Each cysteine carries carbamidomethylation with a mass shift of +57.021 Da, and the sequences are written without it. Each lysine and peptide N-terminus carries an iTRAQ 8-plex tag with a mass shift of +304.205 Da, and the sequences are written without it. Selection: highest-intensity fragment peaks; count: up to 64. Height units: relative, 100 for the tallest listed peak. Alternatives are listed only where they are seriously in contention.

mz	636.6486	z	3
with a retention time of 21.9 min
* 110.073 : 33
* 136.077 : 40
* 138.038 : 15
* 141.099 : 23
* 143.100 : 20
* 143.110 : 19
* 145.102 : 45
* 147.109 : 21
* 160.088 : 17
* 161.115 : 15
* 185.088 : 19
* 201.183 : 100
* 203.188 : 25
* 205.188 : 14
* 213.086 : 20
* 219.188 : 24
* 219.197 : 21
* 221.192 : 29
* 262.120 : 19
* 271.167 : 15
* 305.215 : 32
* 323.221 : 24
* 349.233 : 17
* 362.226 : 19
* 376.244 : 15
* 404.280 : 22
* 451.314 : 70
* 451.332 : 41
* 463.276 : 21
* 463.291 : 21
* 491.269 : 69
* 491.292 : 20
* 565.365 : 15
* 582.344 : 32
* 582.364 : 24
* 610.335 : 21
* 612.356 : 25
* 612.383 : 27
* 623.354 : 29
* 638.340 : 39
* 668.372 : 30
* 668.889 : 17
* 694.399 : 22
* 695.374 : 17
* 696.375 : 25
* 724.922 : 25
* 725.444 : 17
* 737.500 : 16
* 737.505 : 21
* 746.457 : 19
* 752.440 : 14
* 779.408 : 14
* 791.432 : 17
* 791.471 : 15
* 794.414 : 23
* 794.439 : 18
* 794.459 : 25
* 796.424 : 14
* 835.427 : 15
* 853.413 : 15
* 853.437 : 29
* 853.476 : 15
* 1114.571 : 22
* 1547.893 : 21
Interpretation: GEFGTGFNPDMK, probability 99%
Molecular formula: C71[13C]14H130N20[15N]2O25S; Intensity explained: 26%; Bond coverage: 9 of 11
Identified fragments: intact tag 305.215, b1 362.226, y1 451.314, a2 463.276, b2 491.269, y2 582.364, a3 610.335, b3 638.340, b4 695.374, y4 794.439, b5 796.424, b6-H2O 835.427, b6 853.437, b8 1114.571

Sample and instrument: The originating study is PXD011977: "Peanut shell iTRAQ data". The biological source of the sample is Arachis hypogaea. Recorded for this sample: run type: fraction series; material: shell; extract: high-pH reversed-phase peptide fraction; itraq channels: mixed treatment conditions. Digestion protease: trypsin. Spectrometer: TripleTOF 5600.